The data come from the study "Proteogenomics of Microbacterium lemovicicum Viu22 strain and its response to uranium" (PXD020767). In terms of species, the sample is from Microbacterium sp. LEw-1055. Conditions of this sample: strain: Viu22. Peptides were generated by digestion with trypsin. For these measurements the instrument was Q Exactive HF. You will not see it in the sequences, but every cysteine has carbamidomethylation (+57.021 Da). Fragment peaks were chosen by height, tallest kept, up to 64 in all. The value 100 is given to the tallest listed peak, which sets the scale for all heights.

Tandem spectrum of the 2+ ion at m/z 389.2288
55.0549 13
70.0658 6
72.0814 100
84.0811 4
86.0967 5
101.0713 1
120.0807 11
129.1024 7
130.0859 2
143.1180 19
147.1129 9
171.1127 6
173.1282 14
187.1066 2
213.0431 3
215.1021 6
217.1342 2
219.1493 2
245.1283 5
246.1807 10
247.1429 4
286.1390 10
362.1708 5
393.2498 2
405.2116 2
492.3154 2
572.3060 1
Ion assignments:
- 147.1129: y(1) +K
- 246.1807: y(2) +V
- 393.2498: y(3) +F
- 492.3154: y(4) +V
- 171.1127: b(2) +VA
- 286.1390: b(3) +D
- 129.1024: y(1)-H2O
- 130.0859: y(1)-NH3
- 143.1180: a(2)
- 187.1066: internal DV-CO
- 215.1021: internal DV
- 219.1493: internal VF-CO
- 247.1429: internal VF
- 362.1708: internal DVF
- 72.0814: immonium V
- 84.0811: immonium K-NH3
- 120.0807: immonium F
Sequence: VADVFVK (99%)
Mods: none
Calculated mass: 776.4432 Da
Bonds covered: 5 of 6
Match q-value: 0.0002